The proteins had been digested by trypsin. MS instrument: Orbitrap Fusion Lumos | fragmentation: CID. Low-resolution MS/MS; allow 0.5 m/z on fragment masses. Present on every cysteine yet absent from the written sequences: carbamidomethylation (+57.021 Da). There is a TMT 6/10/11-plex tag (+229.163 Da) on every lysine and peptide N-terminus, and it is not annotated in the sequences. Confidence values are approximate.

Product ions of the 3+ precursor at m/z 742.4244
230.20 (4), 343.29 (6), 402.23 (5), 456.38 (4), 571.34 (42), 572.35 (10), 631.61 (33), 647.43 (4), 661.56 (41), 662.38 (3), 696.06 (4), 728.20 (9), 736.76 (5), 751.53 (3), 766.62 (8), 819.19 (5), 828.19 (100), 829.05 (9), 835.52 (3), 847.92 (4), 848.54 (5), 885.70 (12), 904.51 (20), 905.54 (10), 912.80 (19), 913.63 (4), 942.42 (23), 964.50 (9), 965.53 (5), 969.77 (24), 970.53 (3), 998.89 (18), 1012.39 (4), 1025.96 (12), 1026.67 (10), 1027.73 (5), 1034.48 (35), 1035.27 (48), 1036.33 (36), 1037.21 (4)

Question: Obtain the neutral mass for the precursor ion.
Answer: Evaluating 3 × (m/z − 1.00728) gives 2224.251 Da.

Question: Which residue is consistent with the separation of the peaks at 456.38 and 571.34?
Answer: The residue matching the gap of 114.96 is aspartate (D), residue mass 115.03.

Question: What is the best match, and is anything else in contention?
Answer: LLDYTEKPLYENLR
Certainty: very high

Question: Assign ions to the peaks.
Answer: {"402.23": "y3", "904.51": "y7", "631.61": "y8++", "696.06": "y9++", "828.19": "y11++", "885.70": "y12++", "942.42": "y13++", "343.29": "b1", "456.38": "b2", "571.34": "b3", "835.52": "b5", "964.50": "b6", "661.56": "b7++", "766.62": "b9++", "847.92": "b10++", "912.80": "b11++", "969.77": "b12++", "1025.96": "b13++", "736.76": "p-H2O+++", "572.35": "b3 13C", "905.54": "y7 13C", "965.53": "b6 13C"}

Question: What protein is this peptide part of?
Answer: Serine/threonine-protein kinase VRK1 (VRK1, Q99986), residues 308 to 321.

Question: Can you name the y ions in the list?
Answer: y3, y7, y8, y9, y11, y12 and y13.

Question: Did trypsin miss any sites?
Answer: No missed sites.